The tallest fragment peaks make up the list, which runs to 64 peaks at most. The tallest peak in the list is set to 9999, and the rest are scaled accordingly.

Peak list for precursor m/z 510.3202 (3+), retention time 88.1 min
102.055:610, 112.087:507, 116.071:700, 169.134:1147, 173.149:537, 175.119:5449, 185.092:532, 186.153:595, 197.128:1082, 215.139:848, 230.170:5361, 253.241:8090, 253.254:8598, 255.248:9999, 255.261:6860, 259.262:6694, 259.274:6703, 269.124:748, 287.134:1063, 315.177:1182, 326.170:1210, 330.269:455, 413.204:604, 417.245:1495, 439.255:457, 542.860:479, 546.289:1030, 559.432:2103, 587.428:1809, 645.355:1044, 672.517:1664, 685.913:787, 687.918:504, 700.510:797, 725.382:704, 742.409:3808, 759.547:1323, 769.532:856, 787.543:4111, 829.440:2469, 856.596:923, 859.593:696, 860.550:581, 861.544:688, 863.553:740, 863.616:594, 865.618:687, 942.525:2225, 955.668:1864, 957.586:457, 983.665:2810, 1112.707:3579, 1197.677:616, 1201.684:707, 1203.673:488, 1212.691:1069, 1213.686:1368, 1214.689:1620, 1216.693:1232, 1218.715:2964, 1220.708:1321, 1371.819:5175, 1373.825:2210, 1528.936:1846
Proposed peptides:
1) [TMT6plex]-K[TMT6plex]ISPVELER (prob. 99%)
PTMs: a TMT 6/10/11-plex tag on the N-terminus and a TMT 6/10/11-plex tag on K1 | Molecular formula: C63[13C]8H123N15[15N]2O19 | Calculated monoisotopic mass: 1527.9390 Da | Error: -0.2 ppm | Intensity explained: 39% | Cleavages seen: 7 of 8 | Protein's organism: Mytilus galloprovincialis | Observed mass: 1527.939 Da
Annotation:
175.119 y_1
230.170 whole tag
787.543 b_3
742.409 y_6
1112.707 b_6
983.665 b_5
829.440 y_7
942.525 y_8
559.432 a_1
955.668 a_5
1528.936 parent
587.428 b_1
672.517 a_2
417.245 y_3
759.547 a_3
326.170 internal PVE
287.134 y_2-NH3
645.355 y_5
546.289 y_4
769.532 b_3-H2O
700.510 b_2
725.382 y_6-NH3
102.055 immonium E
413.204 internal SPVE
112.087 immonium R-NH3
439.255 internal PVEL

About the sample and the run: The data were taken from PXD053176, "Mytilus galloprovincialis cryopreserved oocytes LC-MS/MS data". The sample material stems from Mytilus galloprovincialis. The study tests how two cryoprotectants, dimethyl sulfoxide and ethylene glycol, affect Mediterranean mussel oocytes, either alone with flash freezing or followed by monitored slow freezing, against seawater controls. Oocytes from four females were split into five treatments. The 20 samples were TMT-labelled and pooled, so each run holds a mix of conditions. The protein sample was treated with trypsin for digestion. The experiment used LTQ Orbitrap Elite as its mass spectrometer.